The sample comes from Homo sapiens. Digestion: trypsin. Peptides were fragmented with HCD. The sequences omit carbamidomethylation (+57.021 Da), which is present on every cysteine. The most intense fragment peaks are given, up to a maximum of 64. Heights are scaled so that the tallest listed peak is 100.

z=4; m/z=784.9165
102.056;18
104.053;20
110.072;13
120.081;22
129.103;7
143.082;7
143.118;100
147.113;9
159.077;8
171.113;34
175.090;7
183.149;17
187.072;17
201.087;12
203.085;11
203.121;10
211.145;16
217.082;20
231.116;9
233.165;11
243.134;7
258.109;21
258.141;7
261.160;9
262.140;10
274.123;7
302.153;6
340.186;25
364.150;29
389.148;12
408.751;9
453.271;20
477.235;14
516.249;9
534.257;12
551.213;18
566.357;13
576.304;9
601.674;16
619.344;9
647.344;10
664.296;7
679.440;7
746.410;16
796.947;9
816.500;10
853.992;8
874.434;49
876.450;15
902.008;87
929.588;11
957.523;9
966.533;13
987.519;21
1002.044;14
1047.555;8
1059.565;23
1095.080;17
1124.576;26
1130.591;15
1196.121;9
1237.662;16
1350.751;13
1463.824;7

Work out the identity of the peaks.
{"imm. E": 102.056, "imm. M": 104.053, "imm. H": 110.072, "imm. F": 120.081, "y1-H2O+": 129.103, "int AA": 143.082, "a2+": 143.118, "y1+": 147.113, "int AD-CO": 159.077, "b2+": 171.113, "int MA-CO": 175.090, "int PL-CO": 183.149, "int AD": 187.072, "int AE": 201.087, "int MA": 203.085, "int VM-CO": 203.121, "int PL": 211.145, "int SE": 217.082, "int VM": 231.116, "int FI-CO": 233.165, "int LE": 243.134, "int AAD": 258.109, "int FI": 261.160, "y2+": 262.140, "int LC": 274.123, "int VMA": 302.153, "int EPL": 340.186, "int SEF": 364.150, "int MAAD": 389.148, "int PLEI": 453.271, "int ISEF": 477.235, "b5-H2O+": 516.249, "b5+": 534.257, "y4+": 551.213, "int PLEII": 566.357, "y15+++": 601.674, "a6+": 619.344, "b6+": 647.344, "y5+": 664.296, "int PLEIIL": 679.440, "b7+": 746.410, "y13++": 796.947, "y7+": 874.434, "y15++": 902.008, "y16-H2O++": 957.523, "y16++": 966.533, "y8+": 987.519, "y17++": 1002.044, "y18++": 1059.565, "y19++": 1095.080, "y9+": 1124.576, "y20++": 1130.591, "y21++": 1196.121, "y10+": 1237.662, "y11+": 1350.751, "y12+": 1463.824}

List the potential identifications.
GISEFIVMAADAEPLEIILHLPLLCEDK
Assignment confidence: near certain, 99%
Not ruled out: -

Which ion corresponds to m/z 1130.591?
mz=1130.591; ion=y20++; description=the last 20 residues (AADAEPLEIILHLPLLCEDK), charge 2+